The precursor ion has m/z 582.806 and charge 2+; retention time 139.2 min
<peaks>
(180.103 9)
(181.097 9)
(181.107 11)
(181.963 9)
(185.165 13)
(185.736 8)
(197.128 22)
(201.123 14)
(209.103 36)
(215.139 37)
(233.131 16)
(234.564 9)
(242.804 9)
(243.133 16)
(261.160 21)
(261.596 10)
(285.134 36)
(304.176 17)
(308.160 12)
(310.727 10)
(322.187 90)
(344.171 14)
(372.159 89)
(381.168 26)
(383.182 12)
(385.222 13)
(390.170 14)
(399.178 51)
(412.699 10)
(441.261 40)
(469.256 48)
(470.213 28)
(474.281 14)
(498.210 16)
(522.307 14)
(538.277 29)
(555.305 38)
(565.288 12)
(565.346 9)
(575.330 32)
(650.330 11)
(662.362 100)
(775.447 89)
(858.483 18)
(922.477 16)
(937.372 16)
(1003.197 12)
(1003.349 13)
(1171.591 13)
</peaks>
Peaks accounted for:
  474.281 y3 +LWR
  575.330 y4 +T
  662.362 y5 +S
  775.447 y6 +L
  922.477 y7 +M(+15.99)
  243.133 b2 +EL
  390.170 b3 +M(+15.99)
  344.171 y2-NH3
  858.483 y7-CH4SO
  372.159 b3-H2O
  215.139 a2
Call: ELM(+15.99)LSTLWR [99%]
Formula: C52H85N13O15S
Calculated mass: 1163.6009 Da
Bonds covered: 5 of 8

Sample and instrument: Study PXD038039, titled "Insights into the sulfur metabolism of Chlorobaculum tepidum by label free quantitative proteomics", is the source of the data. The biological source of the sample is Chlorobaculum tepidum TLS. Recorded for this sample: material: whole cell lysate; time: 40 hours post incubation. Protease used: trypsin. The fragmentation method was HCD.